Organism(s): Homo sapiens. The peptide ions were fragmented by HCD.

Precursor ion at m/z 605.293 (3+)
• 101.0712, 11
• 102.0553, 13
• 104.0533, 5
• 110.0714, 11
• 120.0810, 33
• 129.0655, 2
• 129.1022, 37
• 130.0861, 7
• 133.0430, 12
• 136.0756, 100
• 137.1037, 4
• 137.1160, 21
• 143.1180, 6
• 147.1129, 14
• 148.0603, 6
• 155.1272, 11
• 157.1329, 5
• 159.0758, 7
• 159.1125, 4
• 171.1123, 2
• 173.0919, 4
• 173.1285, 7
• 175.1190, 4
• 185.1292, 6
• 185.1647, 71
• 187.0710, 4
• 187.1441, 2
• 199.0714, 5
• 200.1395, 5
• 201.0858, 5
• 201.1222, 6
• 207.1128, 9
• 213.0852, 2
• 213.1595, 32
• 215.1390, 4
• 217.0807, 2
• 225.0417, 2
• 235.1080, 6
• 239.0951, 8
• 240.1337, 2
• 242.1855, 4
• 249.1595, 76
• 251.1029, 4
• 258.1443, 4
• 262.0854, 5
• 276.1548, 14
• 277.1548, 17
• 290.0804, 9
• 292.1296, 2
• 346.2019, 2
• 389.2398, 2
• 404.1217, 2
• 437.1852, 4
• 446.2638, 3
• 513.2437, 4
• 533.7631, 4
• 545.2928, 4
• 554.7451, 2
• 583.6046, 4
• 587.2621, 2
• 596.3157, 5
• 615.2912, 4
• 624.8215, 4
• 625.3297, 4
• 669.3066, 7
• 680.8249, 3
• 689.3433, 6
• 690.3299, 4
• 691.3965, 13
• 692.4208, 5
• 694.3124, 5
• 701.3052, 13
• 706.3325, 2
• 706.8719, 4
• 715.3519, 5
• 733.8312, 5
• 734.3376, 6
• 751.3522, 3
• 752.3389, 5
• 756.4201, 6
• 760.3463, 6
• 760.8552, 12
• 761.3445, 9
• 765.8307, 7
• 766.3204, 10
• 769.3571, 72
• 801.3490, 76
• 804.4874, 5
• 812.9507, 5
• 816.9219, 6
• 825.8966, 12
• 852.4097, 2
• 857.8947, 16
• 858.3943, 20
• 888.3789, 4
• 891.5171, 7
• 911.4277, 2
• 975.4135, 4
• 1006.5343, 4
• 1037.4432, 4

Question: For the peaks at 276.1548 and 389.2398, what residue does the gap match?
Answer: Gap: 113.0850 | Match: leucine or isoleucine (L/I) | Residue mass: 113.0841

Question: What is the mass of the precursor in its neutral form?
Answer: (m/z − 1.00728) × 3 = 1812.857 Da.

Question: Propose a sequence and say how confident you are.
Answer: YIC(+57.02)ENQDSISSKLKE
Probability correct: 0.99
Not ruled out: none found

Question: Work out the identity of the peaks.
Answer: {"y1": 148.0603, "y2": 276.1548, "y3": 389.2398, "y6": 691.3965, "y6^2": 346.2019, "y7": 804.4874, "y8": 891.5171, "y8^2": 446.2638, "y9": 1006.5343, "y11^2": 624.8215, "y12^2": 689.3433, "y13^2": 769.3571, "y13^3": 513.2437, "y14^2": 825.8966, "b2": 277.1548, "b3": 437.1852, "y2-18": 258.1443, "y12-17^2": 680.8249, "y13-18^2": 760.3463, "b13-18^2": 760.8552, "b13-17^2": 761.3445, "a2": 249.1595, "internal-C(+57.02)EN": 404.1217, "immonium Q": 101.0712, "immonium E": 102.0553, "immonium C(cam)": 133.0430, "immonium Y": 136.0756}